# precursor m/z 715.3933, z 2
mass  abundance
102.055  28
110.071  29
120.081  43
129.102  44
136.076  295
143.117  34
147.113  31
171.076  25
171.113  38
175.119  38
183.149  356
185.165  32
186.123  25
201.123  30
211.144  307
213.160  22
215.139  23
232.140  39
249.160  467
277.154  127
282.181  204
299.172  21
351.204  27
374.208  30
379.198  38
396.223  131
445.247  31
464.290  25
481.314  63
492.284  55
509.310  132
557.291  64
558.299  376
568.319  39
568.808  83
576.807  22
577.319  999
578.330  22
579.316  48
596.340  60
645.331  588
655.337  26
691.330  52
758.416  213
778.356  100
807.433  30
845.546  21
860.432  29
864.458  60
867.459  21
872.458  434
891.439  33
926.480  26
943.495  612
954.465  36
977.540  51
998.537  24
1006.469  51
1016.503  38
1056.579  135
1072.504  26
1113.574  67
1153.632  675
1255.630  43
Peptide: YIPLANLSPTQGR 99%
Modifications: none
Formula: C64H104N18O19
Theoretical neutral mass: 1428.7725 Da
Explained intensity: 81%
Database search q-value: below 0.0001
Observed mass: 1428.772 Da
Fragment annotation: y1 = 175.119, y2 = 232.140, y5 = 558.299, y6 = 645.331, y7 = 758.416, y8 = 872.458, y9 = 943.495, y10 = 1056.579, y11 = 1153.632, y11++ = 577.319, b2 = 277.154, b3 = 374.208, y11-H2O++ = 568.319, y11-NH3++ = 568.808, a2 = 249.160, int. IP-CO = 183.149, int. LS = 201.123, int. IP = 211.144, int. PLA = 282.181, int. LAN = 299.172, int. PLAN = 396.223, int. PLANL = 509.310, int. PLANLS = 596.340, immonium Y = 136.076

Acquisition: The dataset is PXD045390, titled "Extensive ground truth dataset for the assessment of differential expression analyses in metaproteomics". Proteolysis was carried out with trypsin. Recorded with HCD fragmentation (instrument: Orbitrap Exploris 480).